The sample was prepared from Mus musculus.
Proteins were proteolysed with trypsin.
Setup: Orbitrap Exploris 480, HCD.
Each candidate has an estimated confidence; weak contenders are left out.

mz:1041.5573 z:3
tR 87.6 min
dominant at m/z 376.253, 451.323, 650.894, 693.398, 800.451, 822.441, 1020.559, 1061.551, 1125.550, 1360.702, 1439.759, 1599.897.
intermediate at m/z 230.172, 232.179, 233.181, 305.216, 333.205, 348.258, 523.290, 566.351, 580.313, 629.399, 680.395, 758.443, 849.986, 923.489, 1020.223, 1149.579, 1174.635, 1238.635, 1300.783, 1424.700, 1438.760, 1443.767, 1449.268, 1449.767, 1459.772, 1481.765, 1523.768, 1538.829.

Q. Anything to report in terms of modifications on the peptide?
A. Yes, it is modified: a TMTpro tag on the N-terminus, oxidation on M2, a TMTpro tag on K18 and a TMTpro tag on K21.

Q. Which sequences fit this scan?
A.
* (+304.21)-AM(+15.99)GIETSDIADVPSDTSK(+304.21)NDK(+304.21) - 99%

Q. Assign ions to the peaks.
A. 305.216 [tag ion], 348.258 [a1], 376.253 [b1], 451.323 [y1], 523.290 [b2], 566.351 [y2], 580.313 [b3], 629.399 [b4-CH4SO], 650.894 [y6^2], 680.395 [y3], 693.398 [b4], 758.443 [b5-CH4SO], 800.451 [y9^2], 822.441 [b5], 849.986 [y10^2], 923.489 [b6], 1020.223 [prec-CH4SO^3], 1061.551 [b8-CH4SO], 1125.550 [b8], 1174.635 [b9-CH4SO], 1238.635 [b9], 1300.783 [y6], 1360.702 [b11-CH4SO], 1424.700 [b11], 1459.772 [b12-CH4SO], 1523.768 [b12], 1599.897 [y9]

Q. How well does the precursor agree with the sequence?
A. The expected m/z is 1041.5496, making the error +7.4 ppm.